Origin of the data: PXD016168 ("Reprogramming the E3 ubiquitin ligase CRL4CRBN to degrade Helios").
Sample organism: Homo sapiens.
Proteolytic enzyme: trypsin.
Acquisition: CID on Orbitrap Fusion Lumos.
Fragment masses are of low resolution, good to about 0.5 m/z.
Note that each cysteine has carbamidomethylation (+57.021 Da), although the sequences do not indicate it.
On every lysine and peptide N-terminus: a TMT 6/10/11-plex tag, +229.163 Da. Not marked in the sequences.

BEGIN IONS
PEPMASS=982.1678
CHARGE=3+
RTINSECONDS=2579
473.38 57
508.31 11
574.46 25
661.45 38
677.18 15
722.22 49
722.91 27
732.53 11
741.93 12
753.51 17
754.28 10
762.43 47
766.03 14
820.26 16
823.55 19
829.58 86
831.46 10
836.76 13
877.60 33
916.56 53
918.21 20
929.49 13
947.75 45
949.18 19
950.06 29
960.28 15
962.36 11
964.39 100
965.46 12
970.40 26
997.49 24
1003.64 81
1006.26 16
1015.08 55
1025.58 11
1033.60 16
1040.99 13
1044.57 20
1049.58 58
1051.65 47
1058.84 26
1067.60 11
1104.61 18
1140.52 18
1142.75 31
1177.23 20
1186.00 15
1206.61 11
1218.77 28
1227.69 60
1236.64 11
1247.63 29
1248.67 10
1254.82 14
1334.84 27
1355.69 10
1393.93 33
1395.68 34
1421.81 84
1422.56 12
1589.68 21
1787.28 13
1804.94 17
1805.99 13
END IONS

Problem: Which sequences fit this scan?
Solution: GSSLSSESSPVSSPATNHSSPASTPK
Certainty: 99%

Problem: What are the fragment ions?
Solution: y6 (829.58), b13 (1421.81), y8 (1003.64), b24-H2O 2+ (1227.69), b20-H2O 2+ (1049.58), y2 (473.38), b19 2+ (1015.08), y7 (916.56), b9 (1051.65), y13 2+ or y21 3+ (762.43), y17 2+ (947.75), y4 or b5 (661.45), b7 (877.60), y21 2+ or b22 2+ (1142.75), b11 (1247.63), b12 (1334.84), b20 2+ (1058.84), y3 or b4 (574.46), b23-H2O 2+ or y22-H2O 2+ (1177.23), y13-H2O 2+ (753.51), b17 (1804.94), b9-H2O (1033.60), b19-H2O 2+ (1006.26), b23 2+ or y22 2+ (1186.00), y10 (1254.82), b17 isotope (1805.99), y19-H2O 2+ (1025.58), y5 (732.53), b24 2+ or y10-H2O (1236.64), y11 (1355.69), b11 isotope (1248.67)